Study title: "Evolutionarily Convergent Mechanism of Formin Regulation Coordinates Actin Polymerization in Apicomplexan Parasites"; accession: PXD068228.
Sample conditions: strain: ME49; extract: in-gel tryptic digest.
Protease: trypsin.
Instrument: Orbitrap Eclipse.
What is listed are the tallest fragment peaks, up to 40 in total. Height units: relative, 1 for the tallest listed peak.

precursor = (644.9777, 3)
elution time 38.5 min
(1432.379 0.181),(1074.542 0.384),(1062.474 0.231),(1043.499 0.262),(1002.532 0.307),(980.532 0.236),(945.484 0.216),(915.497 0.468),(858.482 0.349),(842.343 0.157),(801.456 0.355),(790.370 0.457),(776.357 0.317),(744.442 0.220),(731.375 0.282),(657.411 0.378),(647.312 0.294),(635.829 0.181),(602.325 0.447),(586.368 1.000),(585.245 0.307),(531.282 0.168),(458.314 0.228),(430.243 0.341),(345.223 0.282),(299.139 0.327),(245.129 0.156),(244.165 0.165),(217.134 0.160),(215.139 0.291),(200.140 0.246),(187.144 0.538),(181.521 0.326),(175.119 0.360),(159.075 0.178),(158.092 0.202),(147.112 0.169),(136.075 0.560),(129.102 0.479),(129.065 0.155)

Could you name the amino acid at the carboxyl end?
It is arginine (R).

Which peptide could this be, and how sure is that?
ASSPC(cam)GASAAASGGGSAGALVAR [99%]

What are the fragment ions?
158.092 (y1-NH3+); 159.075 (b2+); 175.119 (y1+); 345.223 (y3+); 458.314 (y4+); 586.368 (y6+); 657.411 (y7+); 744.442 (y8+); 801.456 (y9+); 842.343 (b10-H2O+); 858.482 (y10+); 915.497 (y11+); 1002.532 (y12+)

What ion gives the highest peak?
What appears at m/z 586.368 is y6+, namely the last 6 residues (GALVAR), charge 1+.